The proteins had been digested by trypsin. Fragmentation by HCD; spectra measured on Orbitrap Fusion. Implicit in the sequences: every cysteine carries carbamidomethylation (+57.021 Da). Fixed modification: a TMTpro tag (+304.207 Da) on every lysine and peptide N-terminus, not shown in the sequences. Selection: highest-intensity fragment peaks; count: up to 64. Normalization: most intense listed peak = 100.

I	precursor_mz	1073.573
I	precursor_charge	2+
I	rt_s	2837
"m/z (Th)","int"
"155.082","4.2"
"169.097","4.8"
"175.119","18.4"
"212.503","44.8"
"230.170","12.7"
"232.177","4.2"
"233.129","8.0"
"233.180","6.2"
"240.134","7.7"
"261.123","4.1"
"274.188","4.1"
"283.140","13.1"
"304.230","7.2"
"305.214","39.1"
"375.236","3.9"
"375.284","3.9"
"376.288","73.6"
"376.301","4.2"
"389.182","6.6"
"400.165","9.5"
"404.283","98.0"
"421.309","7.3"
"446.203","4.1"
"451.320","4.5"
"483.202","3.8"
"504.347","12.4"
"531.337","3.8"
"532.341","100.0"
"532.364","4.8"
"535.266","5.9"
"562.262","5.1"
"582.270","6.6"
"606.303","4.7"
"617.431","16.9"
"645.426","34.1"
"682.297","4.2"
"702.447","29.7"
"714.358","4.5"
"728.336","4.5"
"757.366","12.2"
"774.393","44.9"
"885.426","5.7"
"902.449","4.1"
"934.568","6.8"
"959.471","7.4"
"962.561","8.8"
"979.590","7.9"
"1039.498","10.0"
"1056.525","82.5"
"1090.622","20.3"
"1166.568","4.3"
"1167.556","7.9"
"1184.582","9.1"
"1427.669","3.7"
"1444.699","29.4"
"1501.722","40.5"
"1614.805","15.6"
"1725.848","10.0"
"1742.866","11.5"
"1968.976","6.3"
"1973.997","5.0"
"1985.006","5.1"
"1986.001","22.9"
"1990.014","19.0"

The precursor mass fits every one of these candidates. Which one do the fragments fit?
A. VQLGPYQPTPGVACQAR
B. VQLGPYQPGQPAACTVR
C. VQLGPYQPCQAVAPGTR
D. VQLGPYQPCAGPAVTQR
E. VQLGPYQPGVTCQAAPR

B; VQLGPYQPGQPAACTVR. A count of matched b and y ions gives 14 for A, 20 for B, 14 for C, 14 for D and 15 for E.

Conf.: very high
Peak identities: y1 175.119, y2 274.188, y3 375.236, y4 535.266, y5 606.303, y7 774.393, y8 902.449, y9 959.471, y10 1056.525, y11 1184.582, y13 1444.699, y14 1501.722, y15 1614.805, y16 1742.866, b1 404.283, b2 532.341, b3 645.426, b4 702.447, b6 962.561, b7 1090.622, y7-NH3 757.366, y8-NH3 885.426, y10-NH3 1039.498, y11-H2O 1166.568, y11-NH3 1167.556, y13-NH3 1427.669, y16-NH3 1725.848, a1 376.288, a2 504.347, a3 617.431, a6 934.568, GP internal 155.082, PA internal 169.097, PY-CO internal 233.129, PAA internal 240.134, PY internal 261.123, QPG internal 283.140, PYQ internal 389.182, PAAC internal 400.165, GPYQ internal 446.203, tag ion 305.214